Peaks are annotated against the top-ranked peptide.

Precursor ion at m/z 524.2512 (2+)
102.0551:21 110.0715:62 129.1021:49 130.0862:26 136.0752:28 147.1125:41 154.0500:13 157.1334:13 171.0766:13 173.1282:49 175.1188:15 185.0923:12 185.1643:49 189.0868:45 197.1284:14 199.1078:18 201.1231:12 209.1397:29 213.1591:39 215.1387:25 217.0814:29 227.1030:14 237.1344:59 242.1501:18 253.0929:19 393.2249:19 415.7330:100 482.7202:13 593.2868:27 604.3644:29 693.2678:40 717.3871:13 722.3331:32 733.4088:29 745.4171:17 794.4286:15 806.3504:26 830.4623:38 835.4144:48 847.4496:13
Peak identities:
y1	147.1125
y6	693.2678
y7	806.3504
b3	242.1501
y1-H2O	129.1021
y1-NH3	130.0862
Potential peptides: {"AGLINDDSDK": "probable, 90%"}
Calculated mass: 1046.4880 Da
Precursor mass error: -0.2 ppm
Intensity explained: 17%
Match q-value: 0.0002

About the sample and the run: The digest was prepared with trypsin. Fragmentation used: HCD.